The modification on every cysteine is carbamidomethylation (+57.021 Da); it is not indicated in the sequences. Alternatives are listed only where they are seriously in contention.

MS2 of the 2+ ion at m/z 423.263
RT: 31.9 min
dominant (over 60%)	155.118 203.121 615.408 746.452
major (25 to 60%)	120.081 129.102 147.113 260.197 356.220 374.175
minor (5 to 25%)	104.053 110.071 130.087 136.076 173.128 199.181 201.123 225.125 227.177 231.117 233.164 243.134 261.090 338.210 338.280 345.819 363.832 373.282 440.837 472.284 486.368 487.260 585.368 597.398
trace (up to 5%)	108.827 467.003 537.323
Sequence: VMELLLK (confidence 0.99)
Monoisotopic mass: 844.5092 Da | Matched intensity: 71% | Backbone bonds with an ion: 6 of 6 | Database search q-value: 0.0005 | Observed mass: 844.511 Da | Stretches of unproven order: none
Peak assignments:
ion	m/z
imm. M	104.053
y1-H2O	129.102
y1-NH3	130.087
y1	147.113
int. LL-CO	199.181
a2	203.121
int. EL-H2O	225.125
int. LL	227.177
b2	231.117
int. EL	243.134
y2	260.197
int. ME	261.090
int. ELL-H2O	338.210
int. ELL	356.220
y3	373.282
int. MEL	374.175
y4	486.368
int. MELL	487.260
y5-H2O	597.398
y5	615.408
y6	746.452

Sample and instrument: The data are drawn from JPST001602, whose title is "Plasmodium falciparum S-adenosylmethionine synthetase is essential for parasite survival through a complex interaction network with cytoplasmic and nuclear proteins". The study characterises S-adenosylmethionine synthetase (PfSAMS) of Plasmodium falciparum with a conditional knockdown and proximity-dependent biotin identification (BioID). Parasite lines expressing PfSAMS fused to GFP-BirA were biotin-labelled, and biotinylated proteins from schizonts or gametocytes were enriched on streptavidin and compared with controls to define the PfSAMS interaction network. The sample: organism: Plasmodium falciparum; strain: NF54; extract: streptavidin pull-down of biotinylated proteins; method: nanoLC-MS/MS Orbitrap Exploris 480 DDA positive mode. Proteins were proteolysed with trypsin. Peptides were fragmented with HCD.